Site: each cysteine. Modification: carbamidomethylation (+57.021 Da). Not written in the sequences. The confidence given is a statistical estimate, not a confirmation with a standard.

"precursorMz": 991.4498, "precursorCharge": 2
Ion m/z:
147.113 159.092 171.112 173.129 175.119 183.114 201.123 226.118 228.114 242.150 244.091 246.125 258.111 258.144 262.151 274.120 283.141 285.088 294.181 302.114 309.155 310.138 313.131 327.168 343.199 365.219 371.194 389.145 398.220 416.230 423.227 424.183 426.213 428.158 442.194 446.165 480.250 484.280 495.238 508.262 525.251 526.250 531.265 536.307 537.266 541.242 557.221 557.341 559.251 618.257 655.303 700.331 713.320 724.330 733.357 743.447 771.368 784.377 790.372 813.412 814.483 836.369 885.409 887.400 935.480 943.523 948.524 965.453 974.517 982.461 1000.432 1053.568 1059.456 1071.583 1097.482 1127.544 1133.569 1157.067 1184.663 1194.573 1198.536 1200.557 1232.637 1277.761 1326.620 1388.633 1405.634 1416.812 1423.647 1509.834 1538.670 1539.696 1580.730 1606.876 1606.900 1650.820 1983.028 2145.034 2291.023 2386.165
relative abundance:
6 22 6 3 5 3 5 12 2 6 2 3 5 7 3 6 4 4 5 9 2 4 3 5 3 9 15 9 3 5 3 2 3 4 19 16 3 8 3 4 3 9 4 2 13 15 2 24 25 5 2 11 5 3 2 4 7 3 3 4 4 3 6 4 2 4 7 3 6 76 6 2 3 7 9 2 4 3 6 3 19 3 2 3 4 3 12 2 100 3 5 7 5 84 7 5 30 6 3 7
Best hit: IGSWDPQTDPNAYGDAFK (confident)
Explained intensity: 53%
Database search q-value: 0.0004
Source protein: U1 small nuclear ribonucleoprotein 70 kDa (NEMVEDRAFT_v1g118365, A7SHB5)
Stretches of unproven order: I1-G2, P6-Q7
Marked peaks: y1 (147.113); imm(W) (159.092); b2 (171.112); internal-PQ (226.118); internal-GDA (244.091); internal-SW-CO (246.125); b3 (258.144); internal-SW (274.120); internal-PNA (283.141); y2 (294.181); internal-WD (302.114); internal-PQT-H2O (309.155); internal-PQT (327.168); y3 (365.219); internal-SWD (389.145); b4-H2O (426.213); internal-DPQT (442.194); internal-GSWD (446.165); y4 (480.250); y5 (537.266); b5-H2O (541.242); b5 (559.251); y6 (700.331); y7 (771.368); b8 (885.409); y9 (982.461); b9 (1000.432); b10 (1097.482); y11 (1198.536); y13-H2O (1405.634); y13 (1423.647); y14 (1538.670)

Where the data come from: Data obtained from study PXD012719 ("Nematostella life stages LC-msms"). The sample material stems from Nematostella vectensis. Proteins were cut into peptides with trypsin. The peptides were measured on Q Exactive. These are deconvoluted peaks, so an ion of higher charge, the precursor included, can appear at its 1+ m/z.